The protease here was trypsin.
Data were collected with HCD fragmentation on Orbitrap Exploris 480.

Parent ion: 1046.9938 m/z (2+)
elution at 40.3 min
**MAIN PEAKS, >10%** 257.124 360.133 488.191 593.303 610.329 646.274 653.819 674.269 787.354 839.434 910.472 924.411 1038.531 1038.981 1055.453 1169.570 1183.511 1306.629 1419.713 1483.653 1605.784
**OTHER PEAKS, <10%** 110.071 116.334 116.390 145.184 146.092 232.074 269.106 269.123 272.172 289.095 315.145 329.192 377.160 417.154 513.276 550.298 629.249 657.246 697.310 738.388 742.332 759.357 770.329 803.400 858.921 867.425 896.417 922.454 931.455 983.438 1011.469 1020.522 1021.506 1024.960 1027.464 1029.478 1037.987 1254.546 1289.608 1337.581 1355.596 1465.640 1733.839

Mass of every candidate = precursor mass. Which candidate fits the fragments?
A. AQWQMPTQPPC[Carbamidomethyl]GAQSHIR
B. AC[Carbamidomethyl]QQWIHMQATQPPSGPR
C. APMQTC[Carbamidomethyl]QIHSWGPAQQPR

The answer is B. Series b and y, matched ions: 2 for A, 30 for B and 2 for C.

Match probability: 0.99
What each peak is:
272.172  y(2)
329.192  y(3)
513.276  y(5)
610.329  y(6)
738.388  y(7)
839.434  y(8)
910.472  y(9)
1038.531  y(10)
1169.570  y(11)
1306.629  y(12)
653.819  y(12)^2
1419.713  y(13)
1605.784  y(14)
803.400  y(14)^2
1733.839  y(15)
867.425  y(15)^2
931.455  y(16)^2
1011.469  y(17)^2
232.074  b(2)
360.133  b(3)
488.191  b(4)
674.269  b(5)
787.354  b(6)
924.411  b(7)
1055.453  b(8)
1183.511  b(9)
1254.546  b(10)
1355.596  b(11)
1483.653  b(12)
742.332  b(12)^2
593.303  y(6)-NH3
1020.522  y(10)-H2O
1021.506  y(10)-NH3
1289.608  y(12)-NH3
858.921  y(15)-NH3^2
922.454  y(16)-H2O^2
657.246  b(5)-NH3
770.329  b(6)-NH3
1337.581  b(11)-H2O
1465.640  b(12)-H2O
646.274  a(5)
759.357  a(6)
896.417  a(7)
1027.464  a(8)
1037.987  p-H2O^2
257.124  internal QQ
269.106  internal HM
289.095  internal C[Carbamidomethyl]Q
315.145  internal QW
417.154  internal C[Carbamidomethyl]QQ
110.071  H immonium